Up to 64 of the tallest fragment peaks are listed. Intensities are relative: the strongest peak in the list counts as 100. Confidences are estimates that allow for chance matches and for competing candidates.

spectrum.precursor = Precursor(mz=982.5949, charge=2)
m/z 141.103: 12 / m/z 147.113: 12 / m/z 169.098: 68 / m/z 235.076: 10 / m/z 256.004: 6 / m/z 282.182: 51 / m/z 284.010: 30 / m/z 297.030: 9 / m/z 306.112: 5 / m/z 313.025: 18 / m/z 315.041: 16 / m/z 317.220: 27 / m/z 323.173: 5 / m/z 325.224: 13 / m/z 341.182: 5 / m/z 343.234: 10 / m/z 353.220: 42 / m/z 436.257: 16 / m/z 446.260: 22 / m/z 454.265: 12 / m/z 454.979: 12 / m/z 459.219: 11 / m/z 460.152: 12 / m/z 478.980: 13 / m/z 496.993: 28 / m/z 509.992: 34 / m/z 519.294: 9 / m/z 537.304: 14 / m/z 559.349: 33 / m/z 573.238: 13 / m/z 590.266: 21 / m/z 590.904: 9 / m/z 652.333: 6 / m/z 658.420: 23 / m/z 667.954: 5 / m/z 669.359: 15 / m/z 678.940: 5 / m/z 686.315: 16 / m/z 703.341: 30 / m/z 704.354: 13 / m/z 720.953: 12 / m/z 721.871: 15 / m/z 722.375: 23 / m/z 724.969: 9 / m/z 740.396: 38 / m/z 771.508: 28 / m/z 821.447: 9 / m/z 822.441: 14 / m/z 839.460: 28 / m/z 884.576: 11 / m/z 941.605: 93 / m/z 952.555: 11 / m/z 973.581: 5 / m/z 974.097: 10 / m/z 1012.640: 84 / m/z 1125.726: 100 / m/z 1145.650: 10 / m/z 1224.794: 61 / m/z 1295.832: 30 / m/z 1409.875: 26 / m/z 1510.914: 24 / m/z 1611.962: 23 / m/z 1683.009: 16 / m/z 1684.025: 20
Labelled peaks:
y1 +K 147.113
y3 +GL 317.220
y4 +E 446.260
y5 +L 559.349
y6 +V 658.420
y7 +I 771.508
y8 +L 884.576
y9 +G 941.605
y10 +A 1012.640
y11 +I 1125.726
y12 +V 1224.794
y13 +A 1295.832
y14 +N 1409.875
y15 +T 1510.914
y16 +T 1611.962
y17 +A 1683.009
b2 +PA 169.098
b3 +I 282.182
b4 +A 353.220
b5 +T 454.265
b7 +TN 669.359
b8 +A 740.396
b9 +V 839.460
b10 +I 952.555
b5-H2O 436.257
b6-H2O 537.304
b7-NH3 652.333
b8-H2O 722.375
b9-H2O 821.447
b9-NH3 822.441
a2 141.103
a4 325.224
precursor-H2O++ 973.581
y17 M+1 1684.025
ID: PAIATTNAVIAGLIVLEGLK
Estimated probability: 99%
Runners-up: none
PTMs: none
Molecular formula: C90H158N22O26
Calculated mass: 1963.1718 Da
Cleavages seen: 17 of 19
Source protein: SUMO-activating enzyme subunit 2 (UBA2, Q9UBT2)
Position in protein: 385-404
Taxon: Homo sapiens
Order not shown by the fragments: P1-A2, G18-L19

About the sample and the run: Species: Homo sapiens. Fragmentation mode: HCD.